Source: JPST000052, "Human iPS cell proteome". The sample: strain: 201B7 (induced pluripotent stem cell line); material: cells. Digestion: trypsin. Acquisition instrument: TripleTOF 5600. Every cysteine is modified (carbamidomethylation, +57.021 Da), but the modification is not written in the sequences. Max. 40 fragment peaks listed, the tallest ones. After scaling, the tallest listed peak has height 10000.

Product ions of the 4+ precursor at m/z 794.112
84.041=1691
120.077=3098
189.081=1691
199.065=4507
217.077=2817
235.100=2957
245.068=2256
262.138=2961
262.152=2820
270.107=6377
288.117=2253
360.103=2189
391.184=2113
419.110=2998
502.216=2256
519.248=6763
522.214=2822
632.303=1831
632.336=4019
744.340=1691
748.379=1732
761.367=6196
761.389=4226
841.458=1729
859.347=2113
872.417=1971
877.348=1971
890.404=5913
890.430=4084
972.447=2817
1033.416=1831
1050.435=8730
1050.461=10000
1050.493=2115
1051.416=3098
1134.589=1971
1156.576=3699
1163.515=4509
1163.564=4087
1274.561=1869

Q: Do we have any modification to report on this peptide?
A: No, none.

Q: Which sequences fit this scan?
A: DTAYAIIKEELDEDFEQLCEEIQESR
Posterior probability: 99%

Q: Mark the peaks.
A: 1050.461 [y(8)], 519.248 [y(4)], 270.107 [b(3)-H2O], 1163.515 [y(9)], 199.065 [b(2)-H2O], 761.389 [y(6)], 890.430 [y(7)], 632.336 [y(5)], 522.214 [b(5)], 262.152 [y(2)], 217.077 [b(2)], 502.216 [y(4)-NH3], 288.117 [b(3)], 360.103 [internal DED], 391.184 [y(3)], 872.417 [y(7)-H2O], 1134.589 [b(10)], 1274.561 [y(10)-NH3], 1033.416 [y(8)-NH3], 748.379 [b(7)], 84.041 [immonium E-H2O], 189.081 [a(2)], 744.340 [y(6)-NH3]

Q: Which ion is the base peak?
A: m/z 1050.461 = y(8); the last 8 residues (CEEIQESR), charge 1+.

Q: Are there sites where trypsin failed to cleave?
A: Missed cleavages: 1; C-terminal to K8.

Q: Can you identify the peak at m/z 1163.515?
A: It is y(9) at m/z 1163.515: the last 9 residues (LCEEIQESR), charge 1+.

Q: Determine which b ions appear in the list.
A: b2, b3, b5, b7 and b10.